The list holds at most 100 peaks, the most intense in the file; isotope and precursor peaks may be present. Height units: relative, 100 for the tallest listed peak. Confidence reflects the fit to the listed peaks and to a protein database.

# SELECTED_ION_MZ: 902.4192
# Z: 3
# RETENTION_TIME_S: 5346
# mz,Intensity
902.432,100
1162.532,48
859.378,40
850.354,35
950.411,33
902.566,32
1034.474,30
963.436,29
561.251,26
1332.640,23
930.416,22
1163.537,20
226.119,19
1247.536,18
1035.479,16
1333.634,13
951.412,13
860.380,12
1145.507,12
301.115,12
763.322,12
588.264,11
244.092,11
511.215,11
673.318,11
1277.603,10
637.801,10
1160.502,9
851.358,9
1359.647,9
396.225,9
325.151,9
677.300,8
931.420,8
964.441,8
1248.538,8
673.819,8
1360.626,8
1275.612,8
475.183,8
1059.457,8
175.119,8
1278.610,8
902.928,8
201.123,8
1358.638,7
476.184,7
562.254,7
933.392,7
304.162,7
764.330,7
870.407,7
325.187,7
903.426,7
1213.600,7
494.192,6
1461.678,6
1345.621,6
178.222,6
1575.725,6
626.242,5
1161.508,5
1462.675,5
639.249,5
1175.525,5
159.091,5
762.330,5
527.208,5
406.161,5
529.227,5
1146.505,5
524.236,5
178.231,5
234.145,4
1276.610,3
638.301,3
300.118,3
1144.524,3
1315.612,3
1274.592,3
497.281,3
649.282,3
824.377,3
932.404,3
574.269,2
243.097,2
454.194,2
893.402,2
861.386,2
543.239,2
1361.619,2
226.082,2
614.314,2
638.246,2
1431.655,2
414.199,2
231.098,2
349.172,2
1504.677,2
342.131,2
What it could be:
1. WSPEHNAQPQVALSTEAPSNPDDSK | 99%
Formula: C115H173N33O43; Error: -0.3 ppm; Bond coverage: 14 of 24; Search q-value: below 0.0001; Protein's organism: Mus musculus; Neutral mass: 2704.236 Da
Fragment ions: 159.091 W immonium, 234.145 y2, 325.187 int PQV, 349.172 y3, 396.225 int PQVA, 511.215 int PSNPD, 524.236 b9^2, 543.239 y5-18, 561.251 y5, 562.254 y5 13C, 588.264 b10^2, 626.242 int PSNPDD, 637.801 b11^2, 638.301 b11^2 13C, 673.318 b12^2, 673.819 b12^2 13C, 677.300 int PEHNAQ, 762.330 y7, 859.378 y8, 860.380 y8 13C, 861.386 y8 13C2, 930.416 y9, 931.420 y9 13C, 932.404 b8-18, 933.392 b8-17, 950.411 b8, 951.412 b8 13C, 1059.457 y10, 1160.502 y11, 1161.508 y11 13C, 1175.525 b10, 1247.536 y12, 1248.538 y12 13C, 1274.592 b11, 1345.621 b12, 1360.626 y13, 1361.619 y13 13C, 1431.655 y14

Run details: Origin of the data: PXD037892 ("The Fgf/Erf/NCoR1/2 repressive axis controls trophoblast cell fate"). The sample was obtained from Mus musculus. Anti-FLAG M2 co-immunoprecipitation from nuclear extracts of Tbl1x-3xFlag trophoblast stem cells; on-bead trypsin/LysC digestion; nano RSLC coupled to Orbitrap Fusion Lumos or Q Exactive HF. The sample: strain: TSGFP trophoblast stem cell line; material: trophoblast stem cells; genotype: Tbl1x-3xFlag overexpression; treatment: PD0325901; dose: 3 µM; extract: anti-FLAG co-immunoprecipitation of nuclear extract, on-bead digest; method: Orbitrap Fusion Lumos. Proteins were proteolysed with trypsin. Fragmentation by HCD.